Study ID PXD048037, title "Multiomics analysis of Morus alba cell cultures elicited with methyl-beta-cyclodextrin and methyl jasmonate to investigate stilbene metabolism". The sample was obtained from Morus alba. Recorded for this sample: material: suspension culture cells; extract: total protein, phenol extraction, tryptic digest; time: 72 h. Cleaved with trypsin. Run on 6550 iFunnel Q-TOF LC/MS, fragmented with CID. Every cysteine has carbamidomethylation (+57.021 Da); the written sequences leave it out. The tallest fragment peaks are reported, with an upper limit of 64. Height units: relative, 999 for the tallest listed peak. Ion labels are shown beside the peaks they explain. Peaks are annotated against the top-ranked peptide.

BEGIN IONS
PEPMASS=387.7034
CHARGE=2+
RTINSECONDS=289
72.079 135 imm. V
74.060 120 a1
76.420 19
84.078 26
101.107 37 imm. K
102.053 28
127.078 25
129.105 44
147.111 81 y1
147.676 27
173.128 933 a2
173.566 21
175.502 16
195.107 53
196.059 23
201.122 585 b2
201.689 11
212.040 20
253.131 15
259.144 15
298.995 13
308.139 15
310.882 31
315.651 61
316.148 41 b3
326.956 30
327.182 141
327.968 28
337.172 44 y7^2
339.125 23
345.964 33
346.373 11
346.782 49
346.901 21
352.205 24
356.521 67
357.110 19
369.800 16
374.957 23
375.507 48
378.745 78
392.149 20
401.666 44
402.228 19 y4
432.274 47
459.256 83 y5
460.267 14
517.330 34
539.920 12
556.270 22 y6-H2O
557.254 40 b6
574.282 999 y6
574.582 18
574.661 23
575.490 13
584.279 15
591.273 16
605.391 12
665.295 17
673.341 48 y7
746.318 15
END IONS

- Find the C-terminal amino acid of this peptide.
  Lysine, symbol K.

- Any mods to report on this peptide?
  No, none.

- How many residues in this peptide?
  8 amino acid residues.

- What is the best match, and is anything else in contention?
  TVDGPSAK (confidence 99%)

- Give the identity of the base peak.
  For m/z 574.282, the assignment is y6: the last 6 residues (DGPSAK), charge 1+.